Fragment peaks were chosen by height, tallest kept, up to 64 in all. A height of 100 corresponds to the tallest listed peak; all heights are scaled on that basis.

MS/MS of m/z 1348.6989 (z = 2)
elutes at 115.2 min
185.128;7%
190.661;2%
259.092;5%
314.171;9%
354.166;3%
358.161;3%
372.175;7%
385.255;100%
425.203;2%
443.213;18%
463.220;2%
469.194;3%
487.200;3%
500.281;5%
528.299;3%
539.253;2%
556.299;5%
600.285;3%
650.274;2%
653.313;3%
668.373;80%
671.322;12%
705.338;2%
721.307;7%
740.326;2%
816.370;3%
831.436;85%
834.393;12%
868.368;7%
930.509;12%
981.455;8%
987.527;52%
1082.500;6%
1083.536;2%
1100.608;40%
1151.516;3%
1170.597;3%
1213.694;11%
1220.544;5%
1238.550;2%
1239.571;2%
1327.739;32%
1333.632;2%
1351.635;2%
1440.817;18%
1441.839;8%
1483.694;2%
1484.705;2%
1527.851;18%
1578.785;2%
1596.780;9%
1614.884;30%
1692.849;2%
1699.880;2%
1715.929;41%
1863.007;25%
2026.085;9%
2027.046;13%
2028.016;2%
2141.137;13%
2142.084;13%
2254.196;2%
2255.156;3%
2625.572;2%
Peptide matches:
* ALEELDYFTSSLNILGVYPADPLR (prob. 0.99)
PTMs: none | Calculated mass: 2695.3745 Da | Explained intensity: 88% | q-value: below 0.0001 | Organism: Paracoccus denitrificans | Residues the ladder does not order: A1-L2, P19-A20, P22-R24
Ion assignments: 385.255 y(3) | 831.436 y(7) | 668.373 y(6) | 987.527 y(9) | 1715.929 y(16) | 1100.608 y(10) | 1327.739 y(12) | 1614.884 y(15) | 1863.007 y(17) | 443.213 b(4) | 1440.817 y(13) | 1527.851 y(14) | 834.393 b(7) | 930.509 y(8) | 671.322 b(6) | 1213.694 y(11) | 314.171 b(3) | 2026.085 y(18) | 1596.780 b(14) | 981.455 b(8) | 185.128 b(2) | 372.175 int LEE | 1082.500 b(9) | 500.281 y(4) | 556.299 b(5) | 259.092 int EE | 653.313 b(6)-H2O | 1151.516 b(10)-H2O | 354.166 int LEE-H2O | 487.200 int EELD | 358.161 int ELD | 528.299 a(5) | 816.370 b(7)-H2O | 1484.705 b(13) 13C | 1351.635 b(12)-H2O | 425.203 b(4)-H2O | 2254.196 y(20) | 1578.785 b(14)-H2O | 1483.694 b(13) | 539.253 int LDYF | 1692.849 b(15)-NH3 | 1238.550 b(11)-H2O

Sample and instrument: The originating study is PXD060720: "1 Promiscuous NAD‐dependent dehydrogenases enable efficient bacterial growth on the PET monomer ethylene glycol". The specimen is from Paracoccus denitrificans SD1. Protease: trypsin. Instrument used: Orbitrap Exploris 480. Fragmentation used: HCD.